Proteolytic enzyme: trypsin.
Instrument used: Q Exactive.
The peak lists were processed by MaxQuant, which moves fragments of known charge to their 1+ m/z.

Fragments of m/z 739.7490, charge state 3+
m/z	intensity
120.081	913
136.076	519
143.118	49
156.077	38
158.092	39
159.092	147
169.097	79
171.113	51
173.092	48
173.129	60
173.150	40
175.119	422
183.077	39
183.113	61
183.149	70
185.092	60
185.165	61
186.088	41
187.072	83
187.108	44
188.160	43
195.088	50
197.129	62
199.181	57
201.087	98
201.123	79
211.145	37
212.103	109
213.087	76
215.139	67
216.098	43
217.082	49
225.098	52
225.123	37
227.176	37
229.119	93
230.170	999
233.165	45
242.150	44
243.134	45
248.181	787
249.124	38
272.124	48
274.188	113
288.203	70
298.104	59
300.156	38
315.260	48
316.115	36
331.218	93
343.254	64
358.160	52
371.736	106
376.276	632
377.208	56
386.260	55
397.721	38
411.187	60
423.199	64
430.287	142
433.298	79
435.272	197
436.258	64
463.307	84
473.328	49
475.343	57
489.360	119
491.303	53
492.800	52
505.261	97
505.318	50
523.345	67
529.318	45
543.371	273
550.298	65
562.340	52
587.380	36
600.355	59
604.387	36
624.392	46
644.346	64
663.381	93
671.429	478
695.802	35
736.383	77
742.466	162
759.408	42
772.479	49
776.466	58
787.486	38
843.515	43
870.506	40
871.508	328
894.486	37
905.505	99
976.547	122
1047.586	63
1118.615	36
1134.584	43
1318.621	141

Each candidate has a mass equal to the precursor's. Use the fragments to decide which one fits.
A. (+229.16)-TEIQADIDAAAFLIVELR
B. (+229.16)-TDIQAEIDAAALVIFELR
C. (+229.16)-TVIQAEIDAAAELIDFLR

The peptide is (+229.16)-TVIQAEIDAAAELIDFLR (C).

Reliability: 99%
Annotated peaks:
ion	m/z
cleaved tag	230.170
immonium F	120.081
b4	671.429
y1	175.119
b6	871.508
b3	543.371
y3	435.272
b5	742.466
b2	430.287
y8	976.547
y7	905.505
b1	331.218
y5	663.381
y2	288.203
y4	550.298
y9	1047.586
y6	776.466
int EID	358.160
int AAE	272.124
a6	843.515
y1-NH3	158.092
int IDA	300.156
y16^2	894.486
y10	1118.615